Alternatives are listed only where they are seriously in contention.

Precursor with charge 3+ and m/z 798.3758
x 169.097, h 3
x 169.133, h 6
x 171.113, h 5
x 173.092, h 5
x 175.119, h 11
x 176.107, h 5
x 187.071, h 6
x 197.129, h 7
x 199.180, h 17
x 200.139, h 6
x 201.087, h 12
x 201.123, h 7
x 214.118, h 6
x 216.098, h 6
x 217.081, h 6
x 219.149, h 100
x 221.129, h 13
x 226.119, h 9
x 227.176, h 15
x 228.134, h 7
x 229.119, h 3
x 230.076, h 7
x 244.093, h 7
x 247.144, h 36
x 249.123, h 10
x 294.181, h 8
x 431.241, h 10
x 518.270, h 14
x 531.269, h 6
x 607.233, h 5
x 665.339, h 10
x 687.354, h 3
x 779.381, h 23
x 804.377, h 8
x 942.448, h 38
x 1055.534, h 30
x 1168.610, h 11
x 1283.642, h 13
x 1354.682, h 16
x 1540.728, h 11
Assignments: 294.181 -> y2 | 431.241 -> y3 | 518.270 -> y4 | 665.339 -> y5 | 779.381 -> y6 | 942.448 -> y7 | 1055.534 -> y8 | 1168.610 -> y9 | 1283.642 -> y10 | 1354.682 -> y11 | 1540.728 -> y13 | 247.144 -> b2 | 219.149 -> a2 | 173.092 -> int EA-CO | 187.071 -> int EG | 199.180 -> int IL-CO | 201.087 -> int EA | 201.123 -> int DI-CO | 216.098 -> int NE-CO | 217.081 -> int TD | 221.129 -> int FT-CO | 227.176 -> int IL | 229.119 -> int DI | 230.076 -> int DN | 244.093 -> int NE | 249.123 -> int FT
Match: FVFTDNEGEADILYNFSHFK
Match confidence: 0.99
Formula: C112H153N25O34 | Precursor error: +1.8 ppm | Matched intensity: 83% | Bonds covered: 12 of 19 | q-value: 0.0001

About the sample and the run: Sample from Taeniopygia guttata. Sample conditions: run type: fraction series; extract: RIPA buffer protein extract, SDS-PAGE in-gel tryptic digest. Protease: trypsin. MS instrument: Q Exactive | fragmentation: HCD.